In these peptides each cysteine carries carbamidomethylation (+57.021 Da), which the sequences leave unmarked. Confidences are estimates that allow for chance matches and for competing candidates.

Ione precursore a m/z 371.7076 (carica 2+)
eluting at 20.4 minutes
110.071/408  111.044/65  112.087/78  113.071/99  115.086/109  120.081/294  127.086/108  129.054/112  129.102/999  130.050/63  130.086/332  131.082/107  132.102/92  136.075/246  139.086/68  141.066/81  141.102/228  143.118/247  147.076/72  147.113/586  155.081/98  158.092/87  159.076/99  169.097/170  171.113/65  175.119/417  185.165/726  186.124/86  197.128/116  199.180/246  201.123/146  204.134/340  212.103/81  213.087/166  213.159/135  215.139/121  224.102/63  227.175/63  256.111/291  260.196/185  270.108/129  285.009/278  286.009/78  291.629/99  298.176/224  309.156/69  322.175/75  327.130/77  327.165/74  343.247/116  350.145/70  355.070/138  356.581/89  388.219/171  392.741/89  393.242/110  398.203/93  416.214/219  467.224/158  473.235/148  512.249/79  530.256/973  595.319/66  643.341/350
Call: VLGGPDGK, 99%
Modifications: none; Intensity explained: 45%; Bonds covered: 6 of 7; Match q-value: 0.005; Specificity: one end was not made by the enzyme
Ion assignments:
  129.102 y1-H2O
  130.086 y1-NH3
  147.113 y1
  185.165 a2
  186.124 y2-H2O
  204.134 y2
  212.103 int(GGP)
  213.159 b2
  270.108 int(GPD)
  322.175 y7²⁺
  327.130 int(GGPD)
  398.203 y4-H2O
  416.214 y4
  473.235 y5
  512.249 y6-H2O
  530.256 y6
  643.341 y7

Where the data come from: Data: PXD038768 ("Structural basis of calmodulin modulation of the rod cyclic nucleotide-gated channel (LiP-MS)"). Biological source: Bos taurus. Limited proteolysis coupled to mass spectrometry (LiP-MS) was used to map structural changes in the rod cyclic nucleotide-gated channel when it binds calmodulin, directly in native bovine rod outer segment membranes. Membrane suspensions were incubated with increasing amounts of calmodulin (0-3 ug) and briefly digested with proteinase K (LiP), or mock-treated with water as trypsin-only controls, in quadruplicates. Rod outer segments in LiP buffer, calmodulin titration, 5 min proteinase K or water, boiled, deoxycholate, TCEP/iodoacetamide, trypsin/Lys-C, C18 cleanup; Easy-nLC 1200 C18 120 min gradient, Orbitrap Exploris 480, 41-window DIA; pooled DDA for library. Sample conditions: material: rod outer segment membranes. Protease: trypsin. Data were collected with HCD fragmentation on Orbitrap Exploris 480.